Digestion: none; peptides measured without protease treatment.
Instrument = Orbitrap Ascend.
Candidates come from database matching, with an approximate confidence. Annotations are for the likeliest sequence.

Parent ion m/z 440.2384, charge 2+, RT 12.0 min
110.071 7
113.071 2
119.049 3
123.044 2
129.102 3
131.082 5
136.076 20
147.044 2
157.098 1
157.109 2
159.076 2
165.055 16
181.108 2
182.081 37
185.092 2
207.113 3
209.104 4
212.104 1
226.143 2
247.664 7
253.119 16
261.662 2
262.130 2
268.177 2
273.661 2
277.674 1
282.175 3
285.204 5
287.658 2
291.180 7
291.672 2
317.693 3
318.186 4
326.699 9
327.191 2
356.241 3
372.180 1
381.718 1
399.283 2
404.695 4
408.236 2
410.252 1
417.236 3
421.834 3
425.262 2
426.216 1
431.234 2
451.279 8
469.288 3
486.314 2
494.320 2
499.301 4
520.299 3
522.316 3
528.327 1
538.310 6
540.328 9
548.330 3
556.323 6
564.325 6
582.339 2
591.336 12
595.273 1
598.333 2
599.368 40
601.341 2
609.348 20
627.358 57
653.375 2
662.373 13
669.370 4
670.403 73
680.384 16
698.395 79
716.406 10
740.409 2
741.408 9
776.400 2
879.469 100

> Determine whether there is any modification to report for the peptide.
No, there is none to report.

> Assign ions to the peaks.
879.47 → precursor
698.40 → b7
670.40 → a7
627.36 → b6
182.08 → y1
609.35 → b6-H2O
136.08 → Imm-Y
680.38 → b7-H2O
253.12 → y2
451.28 → b4-H2O
556.32 → b5
538.31 → b5-H2O
285.20 → b2
469.29 → b4
431.23 → precursor-H2O 2+
268.18 → b2-NH3
226.14 → b4-H2O 2+
595.27 → y6
528.33 → a5

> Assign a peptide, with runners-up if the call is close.
RKPSSAAY
ID confidence: 99%